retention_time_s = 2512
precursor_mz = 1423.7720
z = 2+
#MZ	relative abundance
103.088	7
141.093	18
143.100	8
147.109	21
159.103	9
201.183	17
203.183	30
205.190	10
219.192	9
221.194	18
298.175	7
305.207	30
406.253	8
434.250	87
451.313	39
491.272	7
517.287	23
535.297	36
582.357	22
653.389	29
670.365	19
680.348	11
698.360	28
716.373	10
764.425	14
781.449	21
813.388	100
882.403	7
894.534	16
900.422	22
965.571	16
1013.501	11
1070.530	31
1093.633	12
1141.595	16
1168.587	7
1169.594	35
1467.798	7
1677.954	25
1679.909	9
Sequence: (itraq8)-ETYN(deam)SLGVPISSTVQAIQAMK(itraq8) (confident, 99%)
Precursor mass error: -2.2 ppm
Backbone bonds with an ion: 16 of 20
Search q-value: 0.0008
Protein: Allophycocyanin beta subunit (apcB, B0JRU8)
Annotation: 813.388 = b4, 434.250 = b1, 451.313 = y1, 535.297 = b2, 1169.594 = b8, 1070.530 = b7, 653.389 = y3, 698.360 = b3, 1677.954 = y13, 517.287 = b2-H2O, 582.357 = y2, 900.422 = b5, 781.449 = y4, 670.365 = a3, 1141.595 = a8, 965.571 = y6, 894.534 = y5, 764.425 = y4-NH3, 1093.633 = y7, 680.348 = b3-H2O, 1013.501 = b6, 406.253 = a1, 1467.798 = y11, 298.175 = PIS internal, 882.403 = b5-H2O

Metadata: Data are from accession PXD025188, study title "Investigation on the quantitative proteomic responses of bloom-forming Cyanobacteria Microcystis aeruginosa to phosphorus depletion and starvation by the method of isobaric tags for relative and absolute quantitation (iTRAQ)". Taxonomy: Microcystis aeruginosa. Sample conditions: strain: FACHB-905; material: cells; medium: BG-11 with varied phosphorus; time: 7 days; mixed conditions: phosphorus 5.4 mg/L (2 replicates), 0.054 mg/L (3 replicates), 0 mg/L (3 replicates); fraction: SCX fraction 6. The protease used was trypsin. The spectra come from Q Exactive HF, and fragmentation was by HCD.